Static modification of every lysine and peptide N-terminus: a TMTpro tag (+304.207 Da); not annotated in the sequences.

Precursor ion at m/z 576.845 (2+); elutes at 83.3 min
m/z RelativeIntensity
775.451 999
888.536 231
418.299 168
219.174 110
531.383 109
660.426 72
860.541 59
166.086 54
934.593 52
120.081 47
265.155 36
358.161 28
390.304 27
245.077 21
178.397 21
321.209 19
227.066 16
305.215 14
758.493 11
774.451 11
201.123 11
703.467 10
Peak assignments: 120.081 = imm F, 166.086 = y_1, 227.066 = internal ED-H2O, 245.077 = internal ED, 265.155 = y_2, 305.215 = tag ion, 358.161 = internal LED, 390.304 = a_1, 418.299 = b_1, 531.383 = b_2, 660.426 = b_3, 775.451 = b_4, 860.541 = a_5, 888.536 = b_5
Sequence: ILEDLVF - confident
Mods: only the fixed ones; Theoretical neutral mass: 1151.6763 Da; Intensity explained: 88%; Bond coverage: 6 of 6; Precursor neutral mass: 1151.675 Da; Specificity: one end was not made by the enzyme; Residues the ladder does not order: none

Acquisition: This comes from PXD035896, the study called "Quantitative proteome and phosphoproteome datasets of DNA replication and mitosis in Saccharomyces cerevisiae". The sample originates from Saccharomyces cerevisiae. Conditions of this sample: strain: W303; material: cells; genotype: wild type; medium: YEPD (yeast extract, peptone, glucose); method: TMT isobaric labelling. Proteins were subjected to digestion with trypsin. Fragment ions were generated by HCD.